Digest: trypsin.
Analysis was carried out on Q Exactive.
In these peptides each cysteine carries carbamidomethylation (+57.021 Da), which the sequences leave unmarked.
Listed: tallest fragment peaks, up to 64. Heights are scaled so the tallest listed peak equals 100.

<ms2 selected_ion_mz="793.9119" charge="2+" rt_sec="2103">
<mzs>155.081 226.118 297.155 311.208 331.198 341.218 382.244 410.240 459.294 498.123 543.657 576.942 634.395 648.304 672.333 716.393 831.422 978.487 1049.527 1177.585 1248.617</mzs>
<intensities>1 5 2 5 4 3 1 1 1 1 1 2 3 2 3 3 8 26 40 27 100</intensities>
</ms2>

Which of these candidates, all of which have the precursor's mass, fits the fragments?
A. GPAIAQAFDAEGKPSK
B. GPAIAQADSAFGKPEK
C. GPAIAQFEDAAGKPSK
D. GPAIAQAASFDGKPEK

GPAIAQAFDAEGKPSK, choice A. Matched b and y ions by option: 11 for A, 7 for B, 8 for C and 7 for D.

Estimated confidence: 99%
Fragment assignments: y12 1248.62; y10 1049.53; y11 1177.59; y9 978.49; y8 831.42; b3 226.12; y3 331.20; y7 716.39; b5 410.24; a5 382.24; b2 155.08; y4 459.29